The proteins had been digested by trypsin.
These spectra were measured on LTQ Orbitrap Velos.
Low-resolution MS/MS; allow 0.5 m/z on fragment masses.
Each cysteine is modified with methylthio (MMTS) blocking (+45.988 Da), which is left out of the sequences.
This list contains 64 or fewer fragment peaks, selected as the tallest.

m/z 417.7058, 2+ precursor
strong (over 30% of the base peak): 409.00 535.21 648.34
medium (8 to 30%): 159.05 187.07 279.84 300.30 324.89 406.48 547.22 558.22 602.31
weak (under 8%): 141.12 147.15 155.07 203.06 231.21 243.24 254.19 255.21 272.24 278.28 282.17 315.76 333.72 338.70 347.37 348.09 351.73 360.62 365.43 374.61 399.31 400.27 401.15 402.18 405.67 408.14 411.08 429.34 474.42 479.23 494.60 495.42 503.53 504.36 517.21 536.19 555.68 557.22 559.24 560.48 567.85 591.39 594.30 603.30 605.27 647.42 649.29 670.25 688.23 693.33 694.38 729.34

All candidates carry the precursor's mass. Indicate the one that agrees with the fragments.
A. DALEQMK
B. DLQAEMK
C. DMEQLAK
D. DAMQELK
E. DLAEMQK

A
The b and y ions that match come to 12 for A, 5 for B, 4 for C, 7 for D and 8 for E.

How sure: almost certain
Fragment matches: 147.15 (y1); 159.05 (a2); 187.07 (b2); 272.24 (a3); 278.28 (y2); 282.17 (b3-H2O); 300.30 (b3); 324.89 (y5++); 406.48 (y3); 409.00 (precursor-H2O++); 429.34 (b4); 517.21 (y4-H2O); 535.21 (y4); 536.19 (y4 13C); 557.22 (b5); 648.34 (y5); 649.29 (y5 13C); 670.25 (b6-H2O); 688.23 (b6)